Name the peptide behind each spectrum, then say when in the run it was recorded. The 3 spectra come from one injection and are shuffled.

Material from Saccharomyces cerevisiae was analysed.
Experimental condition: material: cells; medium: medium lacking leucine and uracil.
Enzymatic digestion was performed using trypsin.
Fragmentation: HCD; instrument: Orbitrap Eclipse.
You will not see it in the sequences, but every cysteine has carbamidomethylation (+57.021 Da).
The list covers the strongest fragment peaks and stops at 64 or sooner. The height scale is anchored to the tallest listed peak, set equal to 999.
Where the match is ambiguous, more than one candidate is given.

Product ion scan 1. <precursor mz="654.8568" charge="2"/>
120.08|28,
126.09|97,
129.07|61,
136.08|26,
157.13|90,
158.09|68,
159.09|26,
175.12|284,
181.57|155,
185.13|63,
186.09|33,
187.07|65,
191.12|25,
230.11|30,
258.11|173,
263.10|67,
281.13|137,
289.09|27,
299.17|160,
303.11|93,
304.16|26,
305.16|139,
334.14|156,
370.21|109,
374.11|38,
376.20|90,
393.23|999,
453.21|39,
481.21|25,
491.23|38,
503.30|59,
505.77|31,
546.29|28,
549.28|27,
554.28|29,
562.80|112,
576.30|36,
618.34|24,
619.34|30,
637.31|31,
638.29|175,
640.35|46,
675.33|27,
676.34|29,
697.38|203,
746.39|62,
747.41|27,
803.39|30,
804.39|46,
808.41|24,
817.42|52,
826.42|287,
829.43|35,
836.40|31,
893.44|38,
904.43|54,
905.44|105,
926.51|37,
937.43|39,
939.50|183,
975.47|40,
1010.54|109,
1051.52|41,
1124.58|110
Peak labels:
- y1 +R, 175.12
- y4 +SQL, 503.30
- y5 +H, 640.35
- y6 +G, 697.38
- y7 +E, 826.42
- y8 +L, 939.50
- y9 +A, 1010.54
- y9^2+, 505.77
- y10 +N, 1124.58
- y10^2+, 562.80
- y11^2+ +L, 619.34
- b2 +AL, 185.13
- b3 +N, 299.17
- b4 +A, 370.21
- y1-17, 158.09
- y7-18, 808.41
- y10-17^2+, 554.28
- a2, 157.13
Best candidate: ALNALEGHSQLR 99%
RT: 29.4 min

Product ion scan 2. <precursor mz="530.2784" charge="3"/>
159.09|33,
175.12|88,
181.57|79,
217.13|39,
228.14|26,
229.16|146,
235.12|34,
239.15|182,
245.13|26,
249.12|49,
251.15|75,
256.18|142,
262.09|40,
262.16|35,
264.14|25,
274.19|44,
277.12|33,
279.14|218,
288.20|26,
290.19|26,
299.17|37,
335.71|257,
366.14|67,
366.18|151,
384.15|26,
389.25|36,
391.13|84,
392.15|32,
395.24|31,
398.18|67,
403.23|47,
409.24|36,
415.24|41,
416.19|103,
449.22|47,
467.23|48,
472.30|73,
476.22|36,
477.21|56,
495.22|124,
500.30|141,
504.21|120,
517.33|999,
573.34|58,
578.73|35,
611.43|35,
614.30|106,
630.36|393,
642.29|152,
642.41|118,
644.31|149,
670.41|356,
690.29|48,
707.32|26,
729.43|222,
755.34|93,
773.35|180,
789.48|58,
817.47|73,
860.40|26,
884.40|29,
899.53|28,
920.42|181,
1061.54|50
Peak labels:
- y1 +R, 175.12
- y2 +V, 274.19
- y3 +E, 403.23
- y4 +K[Acetyl], 573.34
- y5 +G, 630.36
- y6 +V, 729.43
- y7 +K[Acetyl], 899.53
- b2 +NM[Oxidation], 262.09
- b3 +E, 391.13
- b4 +I, 504.21
- b5 +W, 690.29
- b6 +K[Acetyl], 860.40
- y2-18, 256.18
- a4, 476.22
- immonium W, 159.09
Best candidate: NM[Oxidation]EIWK[Acetyl]VGK[Acetyl]EVR 90%
RT: 61.8 min

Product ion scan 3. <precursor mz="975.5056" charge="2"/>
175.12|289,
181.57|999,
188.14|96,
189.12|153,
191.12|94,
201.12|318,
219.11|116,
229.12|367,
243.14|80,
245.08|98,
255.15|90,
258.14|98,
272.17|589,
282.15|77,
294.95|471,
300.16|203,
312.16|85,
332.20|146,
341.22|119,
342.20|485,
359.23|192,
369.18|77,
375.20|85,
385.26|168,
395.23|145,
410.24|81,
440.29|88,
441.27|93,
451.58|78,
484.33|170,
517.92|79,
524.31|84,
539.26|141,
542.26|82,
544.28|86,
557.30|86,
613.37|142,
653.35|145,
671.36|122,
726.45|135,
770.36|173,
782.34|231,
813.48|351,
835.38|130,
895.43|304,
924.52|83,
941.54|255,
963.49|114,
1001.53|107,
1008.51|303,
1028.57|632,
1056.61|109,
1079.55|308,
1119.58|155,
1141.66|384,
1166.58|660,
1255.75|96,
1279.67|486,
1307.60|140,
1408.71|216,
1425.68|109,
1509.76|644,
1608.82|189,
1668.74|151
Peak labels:
- y1 +R, 175.12
- y4 +SYN, 539.26
- y6 +NE, 782.34
- y7 +I, 895.43
- y8 +L, 1008.51
- y9 +A, 1079.55
- y10 +S, 1166.58
- y11 +I, 1279.67
- y12 +E, 1408.71
- y13 +T, 1509.76
- y14 +V, 1608.82
- b2 +DL, 229.12
- b3 +L, 342.20
- b4 +V, 441.27
- b6 +TE, 671.36
- b5-18, 524.31
- b6-18, 653.35
- a2, 201.12
- int. EI, 243.14
- int. LIN, 341.22
Best candidate: DLLVTEISALINESYNR 90%
RT: 103.3 min